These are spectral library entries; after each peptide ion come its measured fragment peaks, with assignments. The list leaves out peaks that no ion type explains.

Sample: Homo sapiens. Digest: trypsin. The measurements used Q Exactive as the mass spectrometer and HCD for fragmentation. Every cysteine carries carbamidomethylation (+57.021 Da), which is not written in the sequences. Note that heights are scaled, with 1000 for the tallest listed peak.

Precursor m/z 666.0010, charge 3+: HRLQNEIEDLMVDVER
102.0552 [81] [E immonium]
104.0531 [60] [M immonium]
110.0714 [110] [H immonium]
175.1188 [213] [y(1)]
268.1582 [53] [b(4)^2]
294.1673 [96] [b(2)]
304.1614 [50] [y(2)]
325.1795 [158] [b(5)^2]
358.1602 [58] [int. IED]
381.1876 [69] [b(6)-NH3^2]
389.7005 [1000] [b(6)^2]
403.2294 [355] [y(3)]
446.2425 [233] [b(7)^2]
510.7638 [158] [b(8)^2]
518.2555 [423] [y(4)]
535.3095 [117] [b(4)]
559.2720 [68] [b(9)-H2O^2]
559.7664 [86] [b(9)-NH3^2]
568.2769 [806] [b(9)^2]
617.3240 [667] [y(5)]
624.8185 [137] [b(10)^2]
649.3514 [135] [b(5)]
748.3638 [753] [y(6)]
778.3933 [561] [b(6)]
861.4478 [335] [y(7)]
891.4777 [140] [b(7)]
976.4742 [428] [y(8)]
1020.5195 [69] [b(8)]
1087.5049 [97] [y(9)-H2O]
1105.5168 [489] [y(9)]
1135.5469 [321] [b(9)]
1218.6003 [68] [y(10)]
1219.6044 [72] [y(10)+i]
1248.6315 [87] [b(10)]
ID confidence: 0.99

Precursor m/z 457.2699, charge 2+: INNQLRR
112.0871 [223] [R-NH3 immonium]
175.1189 [1000] [y(1)]
200.1390 [93] [a(2)]
211.1078 [110] [b(2)-NH3]
228.1341 [243] [b(2)]
314.1934 [163] [y(2)-NH3]
343.7060 [224] [y(5)^2]
392.2159 [202] [y(6)-NH3^2]
400.7276 [561] [y(6)^2]
427.2768 [154] [y(3)-NH3]
448.7567 [482] [precursor-NH3^2]
470.2342 [92] [b(4)]
555.3369 [114] [y(4)-NH3]
669.3782 [574] [y(5)-NH3]
686.4035 [123] [y(5)]
711.4248 [130] [a(6)]
739.4186 [383] [b(6)]
783.4208 [988] [y(6)-NH3]
800.4498 [129] [y(6)]
ID confidence: 0.95

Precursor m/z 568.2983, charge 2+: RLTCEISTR
112.0872 [91] [R-NH3 immonium]
157.1083 [98] [y(1)-H2O]
158.0923 [111] [y(1)-NH3]
175.1189 [381] [y(1)]
259.1395 [100] [y(2)-NH3]
476.2823 [175] [y(4)]
559.2932 [204] [precursor-H2O^2]
559.7844 [1000] [precursor-NH3^2]
632.3196 [71] [a(5)]
660.3121 [280] [b(5)]
773.3975 [157] [b(6)]
860.4293 [112] [b(7)]
866.4022 [220] [y(7)]
933.4780 [140] [a(8)]
961.4724 [110] [b(8)]
979.4874 [259] [y(8)]
ID confidence: 0.99

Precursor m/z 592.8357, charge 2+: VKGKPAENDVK
129.1021 [1000] [y(1)-H2O]
130.0860 [76] [y(1)-NH3]
147.1125 [222] [y(1)]
186.1235 [140] [int. KG]
228.1705 [137] [b(2)]
246.1807 [229] [y(2)]
314.2175 [84] [int. KGK]
413.2861 [76] [b(4)]
475.2506 [24] [y(4)]
479.2536 [22] [y(9)^2]
527.2090 [86] [int. PAEND]
543.2996 [164] [y(10)^2]
626.2764 [22] [int. PAENDV]
710.4175 [21] [b(7)]
772.3808 [656] [y(7)]
939.4882 [202] [b(9)]
957.4973 [406] [y(9)]
ID confidence: 0.99

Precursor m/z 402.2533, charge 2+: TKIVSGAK
129.1022 [1000] [y(1)-H2O]
130.0863 [72] [y(1)-NH3]
147.1127 [109] [y(1)]
185.1650 [26] [int. IV-CO]
212.1393 [56] [b(2)-H2O]
213.1234 [21] [b(2)-NH3]
213.1599 [30] [int. IV]
218.1499 [39] [y(2)]
230.1500 [158] [b(2)]
244.1290 [15] [int. VSG]
275.1713 [77] [y(3)]
315.1659 [31] [int. VSGA]
325.2231 [31] [b(3)-H2O]
343.2149 [40] [y(7)-NH3^2]
343.2339 [61] [b(3)]
344.1928 [19] [y(4)-H2O]
351.7289 [81] [y(7)^2]
362.2031 [255] [y(4)]
393.2468 [25] [precursor-H2O^2]
443.2632 [15] [y(5)-H2O]
461.2714 [290] [y(5)]
556.3456 [26] [y(6)-H2O]
574.3550 [738] [y(6)]
702.4501 [36] [y(7)]
ID confidence: 0.99

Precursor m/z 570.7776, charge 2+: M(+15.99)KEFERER
175.1189 [68] [y(1)]
212.1393 [22] [b(2)-CH4SO]
276.1378 [11] [b(2)]
304.1612 [11] [y(2)]
341.1820 [10] [b(3)-CH4SO]
368.6902 [25] [y(5)^2]
405.1800 [11] [b(3)]
433.2109 [13] [y(6)^2]
460.2613 [23] [y(3)]
497.2587 [23] [y(7)^2]
538.7760 [1000] [precursor-CH4SO^2]
561.7709 [24] [precursor-H2O^2]
562.2640 [40] [precursor-NH3^2]
719.3450 [31] [y(5)-NH3]
736.3727 [18] [y(5)]
848.3882 [50] [y(6)-NH3]
865.4149 [21] [y(6)]
902.4348 [27] [b(7)-CH4SO]
966.4343 [17] [b(7)]
ID confidence: 0.99